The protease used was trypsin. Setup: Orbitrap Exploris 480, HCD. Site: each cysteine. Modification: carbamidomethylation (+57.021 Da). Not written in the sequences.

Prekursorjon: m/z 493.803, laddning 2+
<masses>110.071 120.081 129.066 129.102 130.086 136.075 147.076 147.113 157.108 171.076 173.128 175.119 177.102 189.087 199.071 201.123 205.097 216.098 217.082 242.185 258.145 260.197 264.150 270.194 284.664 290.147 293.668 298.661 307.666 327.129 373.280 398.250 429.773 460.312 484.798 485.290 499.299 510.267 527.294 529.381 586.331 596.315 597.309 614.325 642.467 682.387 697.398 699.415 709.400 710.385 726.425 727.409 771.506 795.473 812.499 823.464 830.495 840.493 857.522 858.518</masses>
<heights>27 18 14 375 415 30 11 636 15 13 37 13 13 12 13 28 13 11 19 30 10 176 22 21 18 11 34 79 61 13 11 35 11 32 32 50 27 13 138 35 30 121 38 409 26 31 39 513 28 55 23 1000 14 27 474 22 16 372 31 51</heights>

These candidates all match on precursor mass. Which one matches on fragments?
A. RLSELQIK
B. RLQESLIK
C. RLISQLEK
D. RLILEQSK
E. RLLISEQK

B: RLQESLIK.

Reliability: 99%
Annotation:
ion	m/z
y1	147.113
y2	260.197
y3	373.280
y4	460.312
y7	830.495
b2	270.194
b3	398.250
b4	527.294
b4²⁺	264.150
b5	614.325
b5²⁺	307.666
b6	727.409
b7	840.493
y1-H2O	129.102
y1-NH3	130.086
y2-H2O	242.185
b4-NH3	510.267
b5-H2O	596.315
b5-H2O²⁺	298.661
b6-H2O	709.400
b6-NH3	710.385
b7-NH3	823.464
a4	499.299
a5	586.331
a6	699.415
a7	812.499
precursor-H2O²⁺	484.798
precursor-NH3²⁺	485.290
int. SL-CO	173.128
int. ES-CO	189.087
int. ES-H2O	199.071
int. SL	201.123
int. ES	217.082